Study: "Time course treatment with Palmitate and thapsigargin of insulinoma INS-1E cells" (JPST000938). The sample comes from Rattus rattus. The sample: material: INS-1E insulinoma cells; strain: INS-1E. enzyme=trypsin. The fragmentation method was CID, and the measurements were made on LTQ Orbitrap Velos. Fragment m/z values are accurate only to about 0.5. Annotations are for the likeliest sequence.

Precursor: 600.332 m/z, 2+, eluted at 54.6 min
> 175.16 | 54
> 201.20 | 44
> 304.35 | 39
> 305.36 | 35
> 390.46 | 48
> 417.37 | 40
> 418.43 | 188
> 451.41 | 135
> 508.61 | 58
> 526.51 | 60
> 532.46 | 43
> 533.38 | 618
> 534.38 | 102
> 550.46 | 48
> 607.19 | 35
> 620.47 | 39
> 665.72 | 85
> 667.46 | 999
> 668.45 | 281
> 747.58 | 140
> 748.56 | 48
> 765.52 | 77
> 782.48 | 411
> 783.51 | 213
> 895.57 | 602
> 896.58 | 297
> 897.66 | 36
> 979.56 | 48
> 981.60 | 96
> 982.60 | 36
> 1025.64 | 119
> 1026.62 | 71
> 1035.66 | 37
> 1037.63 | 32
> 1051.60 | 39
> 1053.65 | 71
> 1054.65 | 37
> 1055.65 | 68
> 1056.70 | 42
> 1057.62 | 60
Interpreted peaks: 175.16 (y1 +R) | 304.35 (y2 +E) | 417.37 (y3 +I) | 667.46 (y5 +SY) | 782.48 (y6 +D) | 418.43 (b1 +[iTRAQ8plex]-I) | 533.38 (b2 +D) | 620.47 (b3 +S) | 783.51 (b4 +Y) | 1025.64 (b6 +IE) | 390.46 (a1) | 534.38 (b2 13C) | 668.45 (y5 13C) | 1026.62 (b6 13C)
Interpretation: [iTRAQ8plex]-IDSYIER [99%]
Mods: an iTRAQ 8-plex tag on the N-terminus
Monoisotopic mass: 1198.6501 Da
Matched intensity: 58%
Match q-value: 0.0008
Observed mass: 1198.649 Da
Order not fixed by the main ion series: none